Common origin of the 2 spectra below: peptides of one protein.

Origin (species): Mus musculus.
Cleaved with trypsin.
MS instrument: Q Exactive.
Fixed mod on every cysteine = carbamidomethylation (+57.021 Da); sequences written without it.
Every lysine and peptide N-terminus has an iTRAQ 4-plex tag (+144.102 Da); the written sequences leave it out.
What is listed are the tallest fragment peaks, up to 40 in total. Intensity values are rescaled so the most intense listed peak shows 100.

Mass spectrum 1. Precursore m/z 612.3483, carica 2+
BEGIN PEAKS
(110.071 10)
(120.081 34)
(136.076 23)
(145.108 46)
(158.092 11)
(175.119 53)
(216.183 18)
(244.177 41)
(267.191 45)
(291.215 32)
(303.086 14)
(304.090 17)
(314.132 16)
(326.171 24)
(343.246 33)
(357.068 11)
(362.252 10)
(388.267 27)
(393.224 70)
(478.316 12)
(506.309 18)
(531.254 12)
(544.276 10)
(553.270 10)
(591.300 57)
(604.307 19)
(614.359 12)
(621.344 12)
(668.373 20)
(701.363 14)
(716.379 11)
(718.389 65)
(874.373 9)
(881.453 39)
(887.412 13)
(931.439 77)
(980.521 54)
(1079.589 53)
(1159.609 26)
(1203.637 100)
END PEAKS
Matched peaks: 175.119: y1+ +R, 393.224: y3+ +FA, 718.389: y6+ +PLD, 881.453: y7+ +Y, 980.521: y8+ +V, 244.177: b1+ +V, 343.246: b2+ +V, 506.309: b3+ +Y, 158.092: y1-NH3+, 604.307: y5-NH3+, 701.363: y6-NH3+, 216.183: a1+, 478.316: a3+, 326.171: internal PLD, 544.276: internal PLDFA, 120.081: Imm-F, 136.076: Imm-Y, 145.108: whole tag
Best match: VVYPLDFAR
Certainty: confident
Alternatives: n/a

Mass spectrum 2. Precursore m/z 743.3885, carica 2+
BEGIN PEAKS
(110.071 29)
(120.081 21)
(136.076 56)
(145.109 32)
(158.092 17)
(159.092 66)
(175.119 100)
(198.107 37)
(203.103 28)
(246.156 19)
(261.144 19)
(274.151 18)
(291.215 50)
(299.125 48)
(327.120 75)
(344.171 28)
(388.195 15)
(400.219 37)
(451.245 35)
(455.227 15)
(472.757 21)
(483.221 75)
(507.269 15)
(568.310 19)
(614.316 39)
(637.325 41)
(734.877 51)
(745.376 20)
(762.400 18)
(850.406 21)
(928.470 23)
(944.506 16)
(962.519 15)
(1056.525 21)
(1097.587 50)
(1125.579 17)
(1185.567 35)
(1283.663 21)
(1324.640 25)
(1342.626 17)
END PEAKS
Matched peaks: 175.119: y1+ +R, 928.470: y7+, 1056.525: y8+ +Q, 1185.567: y9+ +E, 762.400: b5+, 962.519: b7+ +LS, 1125.579: b8+ +Y, 158.092: y1-NH3+, 344.171: y2-NH3+, 745.376: b5-NH3+, 944.506: b7-H2O+, 472.757: b7-H2O++, 1097.587: a8+, 734.877: precursor-NH3++, 120.081: Imm-F, 136.076: Imm-Y, 159.092: Imm-W, 145.109: whole tag
Best match: REQGFLSYWR
Certainty: confident
Alternatives: n/a

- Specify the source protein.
  ADP/ATP translocase 4 (Slc25a31, Q3V132).

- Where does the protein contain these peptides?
  REQGFLSYWR (76-85), VVYPLDFAR (143-151).

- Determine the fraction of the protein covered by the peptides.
  19 of 320 residues (6%).